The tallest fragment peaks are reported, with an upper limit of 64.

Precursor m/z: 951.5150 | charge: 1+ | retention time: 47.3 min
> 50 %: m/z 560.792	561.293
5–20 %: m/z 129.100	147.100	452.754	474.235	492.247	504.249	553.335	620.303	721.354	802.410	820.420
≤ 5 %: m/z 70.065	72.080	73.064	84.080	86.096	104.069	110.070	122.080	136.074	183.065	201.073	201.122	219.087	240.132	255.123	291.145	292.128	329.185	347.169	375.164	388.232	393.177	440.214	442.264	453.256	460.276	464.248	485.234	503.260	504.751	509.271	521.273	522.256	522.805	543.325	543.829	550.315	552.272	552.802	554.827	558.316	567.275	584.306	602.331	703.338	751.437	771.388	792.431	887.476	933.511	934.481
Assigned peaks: 72.080 -> Imm-V, 84.080 -> Imm-K-NH3, 86.096 -> Imm-L/I, 136.074 -> Imm-Y, 329.185 -> b3, 393.177 -> internal YQT, 442.264 -> y4-H2O, 460.276 -> y4, 464.248 -> a4, 474.235 -> b4-H2O, 492.247 -> b4, 521.273 -> internal KYQT, 620.303 -> b5, 703.338 -> b6-H2O, 721.354 -> b6, 751.437 -> y6, 792.431 -> a7, 802.410 -> b7-H2O, 820.420 -> b7, 933.511 -> precursor-H2O, 934.481 -> precursor-NH3
Candidate peptides:
- AEKYQTVI - 99%
Calculated monoisotopic mass: 950.5073 Da; Precursor error: +0.4 ppm; Bond coverage: 6 of 7; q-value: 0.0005; Organism: Homo sapiens; Observed mass: 950.508 Da

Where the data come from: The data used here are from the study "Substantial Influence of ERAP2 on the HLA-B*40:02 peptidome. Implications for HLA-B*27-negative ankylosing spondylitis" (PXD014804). The material is from Homo sapiens. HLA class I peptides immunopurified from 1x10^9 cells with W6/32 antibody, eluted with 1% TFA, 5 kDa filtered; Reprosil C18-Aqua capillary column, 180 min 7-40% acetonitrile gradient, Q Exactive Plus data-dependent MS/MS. Conditions of this sample: strain: HMy2.C1R transfected with HLA-B*40:02; material: B lymphoblastoid cells; extract: HLA class I-bound peptides (W6/32 immunoaffinity, acid elution). The peptides under study were measured in the absence of a protease digestion step. Fragmentation method: HCD.